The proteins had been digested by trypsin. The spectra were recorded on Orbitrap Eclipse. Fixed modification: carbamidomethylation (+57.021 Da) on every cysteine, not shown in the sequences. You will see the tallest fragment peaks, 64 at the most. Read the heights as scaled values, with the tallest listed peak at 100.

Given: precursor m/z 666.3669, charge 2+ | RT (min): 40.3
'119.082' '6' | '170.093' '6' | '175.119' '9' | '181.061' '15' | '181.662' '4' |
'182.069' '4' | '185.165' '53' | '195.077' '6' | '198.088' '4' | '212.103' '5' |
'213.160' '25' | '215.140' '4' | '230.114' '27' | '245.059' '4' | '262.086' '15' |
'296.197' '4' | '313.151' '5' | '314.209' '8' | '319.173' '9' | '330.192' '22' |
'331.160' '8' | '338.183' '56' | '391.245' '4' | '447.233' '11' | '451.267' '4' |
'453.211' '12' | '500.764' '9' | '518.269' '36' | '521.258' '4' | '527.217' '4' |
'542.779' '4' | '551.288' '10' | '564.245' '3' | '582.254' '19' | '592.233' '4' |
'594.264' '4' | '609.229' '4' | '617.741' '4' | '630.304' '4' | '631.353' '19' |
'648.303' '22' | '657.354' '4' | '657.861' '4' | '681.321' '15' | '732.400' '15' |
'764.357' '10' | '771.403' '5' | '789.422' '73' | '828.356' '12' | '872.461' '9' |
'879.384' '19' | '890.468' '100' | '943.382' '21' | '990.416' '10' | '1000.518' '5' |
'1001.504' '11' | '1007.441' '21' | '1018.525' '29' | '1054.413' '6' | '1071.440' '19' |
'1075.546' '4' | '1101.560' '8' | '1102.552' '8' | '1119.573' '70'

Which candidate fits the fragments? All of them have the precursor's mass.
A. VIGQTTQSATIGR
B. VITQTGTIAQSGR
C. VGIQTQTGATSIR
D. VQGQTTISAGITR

B, namely VITQTGTIAQSGR.

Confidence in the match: confident, 99%
Marked peaks: 890.47 = y9; 789.42 = y8; 1119.57 = y11; 185.17 = a2; 518.27 = y5; 1018.53 = y10; 230.11 = internal TQ; 213.16 = b2; 631.35 = y6; 732.40 = y7; 1001.50 = y10-NH3; 447.23 = y4; 551.29 = y11-H2O 2+; 319.17 = y3; 175.12 = y1; 500.76 = y10-H2O 2+; 872.46 = y9-H2O; 1102.55 = y11-NH3; 331.16 = internal TQT; 314.21 = b3; 1101.56 = y11-H2O; 212.10 = internal TQ-H2O; 313.15 = internal TQT-H2O; 1000.52 = y10-H2O; 657.86 = p-NH3 2+; 215.14 = internal IT; 296.20 = b3-H2O
Likely also present: NM[Oxidation]QDM[Oxidation]VEDYR (2+), giving 262.09 = b2; 338.18 = y2; 453.21 = y3; 582.25 = y4; 681.32 = y5; 828.36 = y6; 943.38 = y7; 1071.44 = y8